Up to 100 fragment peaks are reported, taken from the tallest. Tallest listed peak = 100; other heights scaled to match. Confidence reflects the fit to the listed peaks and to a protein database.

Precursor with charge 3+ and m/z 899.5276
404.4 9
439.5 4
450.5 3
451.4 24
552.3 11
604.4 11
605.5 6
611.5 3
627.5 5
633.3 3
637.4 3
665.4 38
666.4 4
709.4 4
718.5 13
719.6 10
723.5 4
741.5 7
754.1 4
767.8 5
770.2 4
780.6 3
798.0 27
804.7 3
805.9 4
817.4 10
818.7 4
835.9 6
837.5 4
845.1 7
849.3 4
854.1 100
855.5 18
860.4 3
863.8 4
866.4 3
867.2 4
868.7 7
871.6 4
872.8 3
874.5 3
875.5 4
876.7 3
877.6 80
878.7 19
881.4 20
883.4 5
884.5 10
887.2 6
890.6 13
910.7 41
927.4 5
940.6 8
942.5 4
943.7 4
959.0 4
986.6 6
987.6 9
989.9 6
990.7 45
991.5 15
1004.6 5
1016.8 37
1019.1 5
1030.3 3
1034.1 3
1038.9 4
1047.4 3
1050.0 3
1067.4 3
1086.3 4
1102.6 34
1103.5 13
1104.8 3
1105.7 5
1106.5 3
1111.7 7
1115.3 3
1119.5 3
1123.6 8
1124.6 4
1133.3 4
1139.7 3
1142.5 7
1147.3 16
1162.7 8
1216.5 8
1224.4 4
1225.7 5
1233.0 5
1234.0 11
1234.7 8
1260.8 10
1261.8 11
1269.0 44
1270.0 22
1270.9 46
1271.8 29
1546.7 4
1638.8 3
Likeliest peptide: (+304.21)-VAENVGIDK(+304.21)GDIPDLTK(+304.21)
Reliability: 0.99
Alternative assignments: none close
Mass error: +1.2 ppm; Matched intensity: 56%; Residues whose order the peaks leave open: none
Peak annotations: 404.4 b1 | 451.4 y1 | 552.3 y2 | 604.4 b3 | 605.5 b3 isotope | 665.4 y3 | 666.4 y3 isotope | 718.5 b4 | 780.6 y4 | 798.0 y9 2+ | 817.4 b5 | 854.1 b11 2+ | 855.5 y10 2+ | 874.5 b6 | 877.6 y5 | 878.7 y5 isotope | 910.7 b12 2+ | 940.6 y12 2+ | 987.6 b7 | 990.7 y6 | 991.5 y6 isotope | 1016.8 b14 2+ | 1102.6 b8 | 1103.5 b8 isotope | 1105.7 y7 | 1106.5 y7 isotope | 1111.7 y15 2+ | 1147.3 y16 2+ | 1162.7 y8

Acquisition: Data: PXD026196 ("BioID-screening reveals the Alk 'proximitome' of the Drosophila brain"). Taxon: Drosophila melanogaster. The study maps proteins in proximity to the receptor tyrosine kinase Alk in the Drosophila larval brain by in vivo proximity labelling with BirA*, TurboID and miniTurbo fused to endogenous Alk via CRISPR/Cas9 knock-in. Biotinylated proteins were enriched on streptavidin and quantified by multiplexed TMTpro LC-MS/MS against control brains. Recorded for this sample: material: larval brain; extract: streptavidin pull-down of biotinylated proteins. The proteins were cleaved with trypsin. Fragmentation was carried out by CID, with Orbitrap Fusion Lumos as the instrument. MS2 resolution: low (0.5 m/z tolerance).